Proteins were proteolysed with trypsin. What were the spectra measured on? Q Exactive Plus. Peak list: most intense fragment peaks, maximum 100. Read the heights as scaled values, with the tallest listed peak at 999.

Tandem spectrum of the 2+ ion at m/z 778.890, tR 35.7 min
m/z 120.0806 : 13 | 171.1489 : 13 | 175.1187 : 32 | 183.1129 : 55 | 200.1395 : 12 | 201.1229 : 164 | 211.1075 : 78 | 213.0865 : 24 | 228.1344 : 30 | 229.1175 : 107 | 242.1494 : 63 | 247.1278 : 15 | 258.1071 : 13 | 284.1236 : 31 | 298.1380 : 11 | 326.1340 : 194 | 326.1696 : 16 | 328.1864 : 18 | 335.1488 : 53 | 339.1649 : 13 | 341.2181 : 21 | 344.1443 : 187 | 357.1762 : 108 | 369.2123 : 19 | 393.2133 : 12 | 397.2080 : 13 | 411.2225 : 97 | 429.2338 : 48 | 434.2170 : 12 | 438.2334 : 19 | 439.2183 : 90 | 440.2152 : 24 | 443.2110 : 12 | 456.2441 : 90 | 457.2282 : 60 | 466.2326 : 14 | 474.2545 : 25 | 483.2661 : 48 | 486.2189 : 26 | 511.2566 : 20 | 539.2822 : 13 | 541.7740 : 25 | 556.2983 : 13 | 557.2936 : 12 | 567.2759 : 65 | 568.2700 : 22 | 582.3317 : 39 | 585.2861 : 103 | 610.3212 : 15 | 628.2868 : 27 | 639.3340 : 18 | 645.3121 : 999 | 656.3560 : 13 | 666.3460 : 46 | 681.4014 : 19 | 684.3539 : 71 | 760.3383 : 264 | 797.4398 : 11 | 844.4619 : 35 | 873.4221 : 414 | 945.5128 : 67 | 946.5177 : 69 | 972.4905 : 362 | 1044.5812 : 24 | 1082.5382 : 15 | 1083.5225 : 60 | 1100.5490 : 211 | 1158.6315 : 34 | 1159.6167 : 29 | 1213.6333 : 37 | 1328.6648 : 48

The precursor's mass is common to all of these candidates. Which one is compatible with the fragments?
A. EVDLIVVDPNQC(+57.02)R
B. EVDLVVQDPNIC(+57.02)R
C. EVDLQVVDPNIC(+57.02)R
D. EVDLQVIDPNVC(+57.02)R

D. The number of matched b and y ions is 8 for A, 9 for B, 12 for C and 16 for D.

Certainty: 0.99
Labelled peaks:
y1 175.1187
int QV-CO 200.1395
a2 201.1229
b2-H2O 211.1075
int DP 213.0865
int QV 228.1344
b2 229.1175
int LQ 242.1494
b3-H2O 326.1340
int IDP 326.1696
int VDL 328.1864
y2 335.1488
int LQV 341.2181
b3 344.1443
int DLQ 357.1762
a4 429.2338
y3 434.2170
b4-H2O 439.2183
int IDPN 440.2152
int VDLQ 456.2441
b4 457.2282
y9-H2O++ 541.7740
a5 557.2936
b5-H2O 567.2759
b5 585.2861
y5-NH3 628.2868
y5 645.3121
a6 656.3560
b6-H2O 666.3460
b6 684.3539
y6 760.3383
b7 797.4398
y7 873.4221
y8 972.4905
y9-H2O 1082.5382
y9-NH3 1083.5225
y9 1100.5490
y10 1213.6333
y11 1328.6648